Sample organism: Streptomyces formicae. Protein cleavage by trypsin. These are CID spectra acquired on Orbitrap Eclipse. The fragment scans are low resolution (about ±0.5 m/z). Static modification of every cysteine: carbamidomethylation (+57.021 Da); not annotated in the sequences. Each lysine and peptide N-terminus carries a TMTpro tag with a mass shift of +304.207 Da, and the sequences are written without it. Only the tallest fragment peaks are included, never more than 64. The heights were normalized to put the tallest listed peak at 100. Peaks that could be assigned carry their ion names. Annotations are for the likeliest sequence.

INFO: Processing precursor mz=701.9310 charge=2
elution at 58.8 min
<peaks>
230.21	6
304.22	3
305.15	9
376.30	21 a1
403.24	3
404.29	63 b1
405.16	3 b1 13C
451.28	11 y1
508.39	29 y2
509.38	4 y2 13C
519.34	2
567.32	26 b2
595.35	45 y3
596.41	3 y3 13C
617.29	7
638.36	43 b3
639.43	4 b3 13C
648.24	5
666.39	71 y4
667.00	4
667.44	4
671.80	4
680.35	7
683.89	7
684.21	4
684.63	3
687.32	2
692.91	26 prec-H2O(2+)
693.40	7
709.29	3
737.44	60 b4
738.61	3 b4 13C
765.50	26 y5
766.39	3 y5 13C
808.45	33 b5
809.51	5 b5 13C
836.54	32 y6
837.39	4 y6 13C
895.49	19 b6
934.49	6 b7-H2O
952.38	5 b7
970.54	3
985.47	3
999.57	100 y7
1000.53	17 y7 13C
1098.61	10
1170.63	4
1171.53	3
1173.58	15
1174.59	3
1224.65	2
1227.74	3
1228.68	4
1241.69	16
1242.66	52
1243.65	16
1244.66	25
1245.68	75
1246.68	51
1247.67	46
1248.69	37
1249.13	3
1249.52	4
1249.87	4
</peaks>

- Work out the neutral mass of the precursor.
  (m/z − 1.00728) × 2 = 1401.847 Da.

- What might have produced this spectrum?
  VYAVASGK [almost certain, 99%]